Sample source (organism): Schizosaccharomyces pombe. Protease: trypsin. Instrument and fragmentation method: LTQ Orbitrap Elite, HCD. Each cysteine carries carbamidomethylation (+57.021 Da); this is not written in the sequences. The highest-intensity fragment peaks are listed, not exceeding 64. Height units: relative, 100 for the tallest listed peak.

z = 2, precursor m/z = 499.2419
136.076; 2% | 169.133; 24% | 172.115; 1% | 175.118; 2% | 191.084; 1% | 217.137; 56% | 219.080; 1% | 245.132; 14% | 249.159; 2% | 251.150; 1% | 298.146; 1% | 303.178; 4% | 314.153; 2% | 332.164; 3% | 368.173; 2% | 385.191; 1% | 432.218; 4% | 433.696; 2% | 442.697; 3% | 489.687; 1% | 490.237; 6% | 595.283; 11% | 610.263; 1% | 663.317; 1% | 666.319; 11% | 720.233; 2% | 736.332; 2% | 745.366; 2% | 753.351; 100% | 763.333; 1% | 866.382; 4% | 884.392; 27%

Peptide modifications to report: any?
No modification to report.

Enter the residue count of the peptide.
8 residues long.

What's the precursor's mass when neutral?
996.469 Da, which is the difference m/z − 1.00728 multiplied by 2.

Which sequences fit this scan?
IMSAYEQR
Conf.: 0.99

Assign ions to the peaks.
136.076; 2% [immonium Y] | 169.133; 24% [?] | 172.115; 1% [?] | 175.118; 2% [y1] | 191.084; 1% [internal-MS-CO] | 217.137; 56% [a2] | 219.080; 1% [internal-MS] | 245.132; 14% [b2] | 249.159; 2% [?] | 251.150; 1% [?] | 298.146; 1% [y4++] | 303.178; 4% [y2] | 314.153; 2% [b3-H2O] | 332.164; 3% [b3] | 368.173; 2% [y6-H2O++] | 385.191; 1% [b4-H2O] | 432.218; 4% [y3] | 433.696; 2% [y7-H2O++] | 442.697; 3% [y7++] | 489.687; 1% [?] | 490.237; 6% [p-H2O++] | 595.283; 11% [y4] | 610.263; 1% [?] | 663.317; 1% [?] | 666.319; 11% [y5] | 720.233; 2% [?] | 736.332; 2% [y6-NH3] | 745.366; 2% [?] | 753.351; 100% [y6] | 763.333; 1% [?] | 866.382; 4% [y7-H2O] | 884.392; 27% [y7]